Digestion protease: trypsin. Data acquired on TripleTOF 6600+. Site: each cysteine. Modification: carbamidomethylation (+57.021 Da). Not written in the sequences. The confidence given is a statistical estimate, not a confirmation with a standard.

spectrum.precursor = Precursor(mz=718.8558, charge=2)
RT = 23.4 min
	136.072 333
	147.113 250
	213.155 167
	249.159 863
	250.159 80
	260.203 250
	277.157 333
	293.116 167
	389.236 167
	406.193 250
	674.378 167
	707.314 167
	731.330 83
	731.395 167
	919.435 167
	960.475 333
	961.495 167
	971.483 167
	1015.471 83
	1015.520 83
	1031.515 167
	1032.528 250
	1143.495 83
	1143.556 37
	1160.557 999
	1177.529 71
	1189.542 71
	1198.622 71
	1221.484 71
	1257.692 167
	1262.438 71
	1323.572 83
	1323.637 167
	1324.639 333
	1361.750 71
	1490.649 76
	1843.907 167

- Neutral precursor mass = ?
  Result 1435.697 Da; calc: (m/z − 1.00728) × 2.

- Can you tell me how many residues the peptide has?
  Residue count: 12.

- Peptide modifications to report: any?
  Modifications to report: none.

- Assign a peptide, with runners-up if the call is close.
  IYEANDGWVELK
Posterior probability: 99%

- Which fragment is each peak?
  {"y1": 147.113, "a2": 249.159, "b2": 277.157, "y3": 389.236, "b3": 406.193, "y5": 674.378, "y6": 731.395, "y8": 960.475, "y9": 1031.515, "y10": 1160.557, "b10": 1177.529, "y11": 1323.637}

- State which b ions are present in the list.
  b2, b3 and b10.